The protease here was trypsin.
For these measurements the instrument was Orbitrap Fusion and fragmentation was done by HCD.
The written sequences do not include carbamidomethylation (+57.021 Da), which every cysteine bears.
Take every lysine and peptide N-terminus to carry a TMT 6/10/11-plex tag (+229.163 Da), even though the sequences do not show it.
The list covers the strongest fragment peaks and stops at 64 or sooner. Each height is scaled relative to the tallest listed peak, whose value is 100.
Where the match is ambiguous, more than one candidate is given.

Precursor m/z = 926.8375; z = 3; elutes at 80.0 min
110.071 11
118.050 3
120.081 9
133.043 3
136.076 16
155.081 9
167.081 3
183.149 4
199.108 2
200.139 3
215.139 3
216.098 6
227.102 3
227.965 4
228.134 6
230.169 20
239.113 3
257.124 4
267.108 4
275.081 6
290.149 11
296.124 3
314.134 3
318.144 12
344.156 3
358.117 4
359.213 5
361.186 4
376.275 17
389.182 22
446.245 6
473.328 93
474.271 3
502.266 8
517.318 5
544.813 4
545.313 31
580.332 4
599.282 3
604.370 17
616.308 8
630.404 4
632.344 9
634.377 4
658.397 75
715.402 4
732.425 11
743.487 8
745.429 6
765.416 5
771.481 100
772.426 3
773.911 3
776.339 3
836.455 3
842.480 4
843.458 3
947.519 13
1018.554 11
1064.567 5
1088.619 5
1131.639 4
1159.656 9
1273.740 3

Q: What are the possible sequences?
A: ESVLIPGYALNCTIASQQMPK (prob. 0.99)

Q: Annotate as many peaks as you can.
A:
133.04 → C(cam) immonium
136.08 → Y immonium
155.08 → PG internal
200.14 → LN-CO internal
215.14 → TI internal
216.10 → SQ internal
228.13 → LN internal
230.17 → intact tag
257.12 → QQ internal
275.08 → NC internal
318.14 → PGY internal
344.16 → SQQ internal
359.21 → b1
376.28 → y1
389.18 → PGYA internal
446.25 → b2
473.33 → y2
502.27 → PGYAL internal
517.32 → a3
545.31 → b3
604.37 → y3
616.31 → PGYALN internal
630.40 → a4
658.40 → b4
715.40 → y4-NH3
732.43 → y4
743.49 → a5
771.48 → b5
843.46 → y5-NH3
947.52 → y6
1018.55 → y7
1088.62 → b8
1131.64 → y8
1159.66 → b9